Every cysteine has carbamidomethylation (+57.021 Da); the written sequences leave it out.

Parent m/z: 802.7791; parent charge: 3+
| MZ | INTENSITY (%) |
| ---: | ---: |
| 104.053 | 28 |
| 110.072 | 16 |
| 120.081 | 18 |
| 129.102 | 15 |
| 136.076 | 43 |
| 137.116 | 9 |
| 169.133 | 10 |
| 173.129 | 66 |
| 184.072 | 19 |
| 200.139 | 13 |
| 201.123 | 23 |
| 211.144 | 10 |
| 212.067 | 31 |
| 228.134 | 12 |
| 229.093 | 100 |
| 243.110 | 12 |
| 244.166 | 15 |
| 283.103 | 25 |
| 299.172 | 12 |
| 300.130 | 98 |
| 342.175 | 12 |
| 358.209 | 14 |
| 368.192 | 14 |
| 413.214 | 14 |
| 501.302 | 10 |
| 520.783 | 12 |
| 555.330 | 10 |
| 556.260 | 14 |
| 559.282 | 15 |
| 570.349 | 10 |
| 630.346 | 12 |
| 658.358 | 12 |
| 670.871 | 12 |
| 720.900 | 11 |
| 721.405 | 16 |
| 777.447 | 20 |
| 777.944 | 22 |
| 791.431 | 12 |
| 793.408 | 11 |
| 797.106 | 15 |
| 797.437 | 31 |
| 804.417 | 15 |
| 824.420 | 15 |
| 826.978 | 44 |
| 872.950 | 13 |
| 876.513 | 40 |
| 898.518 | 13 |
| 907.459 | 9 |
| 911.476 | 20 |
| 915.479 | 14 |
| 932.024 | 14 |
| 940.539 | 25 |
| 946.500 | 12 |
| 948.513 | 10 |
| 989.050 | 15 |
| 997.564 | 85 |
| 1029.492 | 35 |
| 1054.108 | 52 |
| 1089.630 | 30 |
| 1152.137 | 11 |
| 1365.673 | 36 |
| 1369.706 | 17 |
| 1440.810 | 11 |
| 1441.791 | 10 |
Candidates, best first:
#1 NNALNQVVLWDKIVLRGDNPK 99%
Modifications: none
Calculated monoisotopic mass: 2405.3179 Da
Error: -1.0 ppm
Protein match: Signal peptidase complex subunit 3 (SPCS3, P61009)
Taxon: Homo sapiens
Neutral mass: 2405.315 Da
Residues whose order the peaks leave open: W10-D11, K12-I13, V14-D18, P20-K21
Ions assigned: y2 at 244.166, y3 at 358.209, y8 at 898.518, y10²⁺ at 570.349, y12 at 1440.810, y12²⁺ at 720.900, y13²⁺ at 777.447, y14²⁺ at 826.978, y15²⁺ at 876.513, y16²⁺ at 940.539, y17²⁺ at 997.564, y18²⁺ at 1054.108, y19²⁺ at 1089.630, b2 at 229.093, b3 at 300.130, b4 at 413.214, y1-H2O at 129.102, y16-NH3²⁺ at 932.024, y17-NH3²⁺ at 989.050, b2-NH3 at 212.067, b3-NH3 at 283.103, parent-NH3³⁺ at 797.106, internal LN-CO at 200.139, internal LN at 228.134, internal NQ at 243.110, internal NAL at 299.172, internal NQV at 342.175, y12²⁺ 13C at 721.405, y13²⁺ 13C at 777.944, parent-NH3³⁺ 13C at 797.437

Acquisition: The sample originates from Homo sapiens. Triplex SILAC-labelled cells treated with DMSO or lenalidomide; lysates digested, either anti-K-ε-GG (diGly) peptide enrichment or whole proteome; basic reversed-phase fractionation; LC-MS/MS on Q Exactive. Experimental condition: extract: whole proteome; method: triplex SILAC (light/medium/heavy), basic reversed-phase fractionation, Q Exactive; silac mix: light DMSO, medium lenalidomide 1 uM, heavy lenalidomide 10 uM; fraction: 01. Digested with trypsin. Fragmentation: HCD.